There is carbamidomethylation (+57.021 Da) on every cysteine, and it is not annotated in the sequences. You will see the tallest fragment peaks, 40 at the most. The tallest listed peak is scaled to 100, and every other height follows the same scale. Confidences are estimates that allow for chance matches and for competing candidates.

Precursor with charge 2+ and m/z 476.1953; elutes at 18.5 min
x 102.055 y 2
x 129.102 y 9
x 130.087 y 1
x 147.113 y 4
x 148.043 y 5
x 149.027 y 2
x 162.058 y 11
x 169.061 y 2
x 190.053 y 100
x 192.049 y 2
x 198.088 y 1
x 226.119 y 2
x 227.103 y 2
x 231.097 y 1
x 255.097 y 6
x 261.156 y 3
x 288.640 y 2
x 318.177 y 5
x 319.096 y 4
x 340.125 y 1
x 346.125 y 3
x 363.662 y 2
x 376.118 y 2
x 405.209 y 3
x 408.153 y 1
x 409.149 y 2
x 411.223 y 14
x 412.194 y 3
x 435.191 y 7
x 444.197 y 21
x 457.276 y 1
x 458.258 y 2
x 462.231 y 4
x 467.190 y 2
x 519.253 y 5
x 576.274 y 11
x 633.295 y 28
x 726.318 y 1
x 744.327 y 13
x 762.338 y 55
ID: (ac)-M(ox)EGGGGSGNK (confidence 99%)
Mods: acetylation on the N-terminus and oxidation on M1 | Elemental formula: C35H58N12O17S | Calculated mass: 950.3764 Da | Precursor mass error: -0.3 ppm | From protein: Mitochondrial import inner membrane translocase subunit Tim23 (TIMM23, O14925) | Location: 1-10 | Species: Homo sapiens
Interpreted peaks: y1 147.113; y2 261.156; y3 318.177; y4 405.209; y5 462.231; y6 519.253; y7 576.274; y7++ 288.640; y8 633.295; y9 762.338; b1 190.053; b2 319.096; b3 376.118; y1-H2O 129.102; y1-NH3 130.087; y9-H2O 744.327; b2-CH4SO 255.097; a1 162.058; prec-CH4SO++ 444.197; prec-H2O++ 467.190; E immonium 102.055

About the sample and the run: The sample derives from Homo sapiens. Conditions of this sample: material: cells; strain: 143B.TK- and its rho0 derivative (mixed); method: SILAC labelling, Q Exactive; silac mix: rho0 cells versus parental 143B.TK- cells. enzyme=trypsin. Method used for fragmentation: HCD.